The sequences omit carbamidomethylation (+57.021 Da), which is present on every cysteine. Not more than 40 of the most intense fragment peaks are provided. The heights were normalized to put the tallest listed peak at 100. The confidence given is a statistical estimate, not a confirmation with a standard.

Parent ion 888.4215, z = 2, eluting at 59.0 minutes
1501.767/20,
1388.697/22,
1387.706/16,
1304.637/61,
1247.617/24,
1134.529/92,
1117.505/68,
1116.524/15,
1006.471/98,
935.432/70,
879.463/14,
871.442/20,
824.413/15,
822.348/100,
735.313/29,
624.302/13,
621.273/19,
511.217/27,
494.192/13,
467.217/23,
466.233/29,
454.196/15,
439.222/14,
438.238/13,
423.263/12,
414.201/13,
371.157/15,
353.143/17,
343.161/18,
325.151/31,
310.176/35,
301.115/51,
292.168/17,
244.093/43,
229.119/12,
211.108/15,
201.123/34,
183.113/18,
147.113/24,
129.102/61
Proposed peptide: EVNEGIQALSNSEEEK (almost certain)
PTMs: none | Chemical formula: C72H118N20O32 | Precursor mass error: +3.6 ppm | Share of listed intensity explained: 74% | Cleavages seen: 11 of 15 | Protein match: Formin-binding protein 4 (FNBP4, Q8N3X1) | Location: 303-318 | Species: Homo sapiens
Explained peaks:
y7	822.35
y9	1006.47
y10	1134.53
y8	935.43
y10-NH3	1117.51
y1-H2O	129.10
y12	1304.64
int. NEG	301.12
int. NE	244.09
a2	201.12
b3-H2O	325.15
y6	735.31
b5-H2O	511.22
y1	147.11
y11	1247.62
y5	621.27
b3	343.16
b2-H2O	211.11
y10-H2O	1116.52
b4-H2O	454.20
int. NEGI	414.20
b2	229.12

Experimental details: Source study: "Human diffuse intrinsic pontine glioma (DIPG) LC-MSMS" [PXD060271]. The sample derives from Homo sapiens. The sample: material: cells; extract: anti-Flag immunoprecipitation. For digestion, trypsin was used. Instrument: Q Exactive HF; fragmentation: HCD.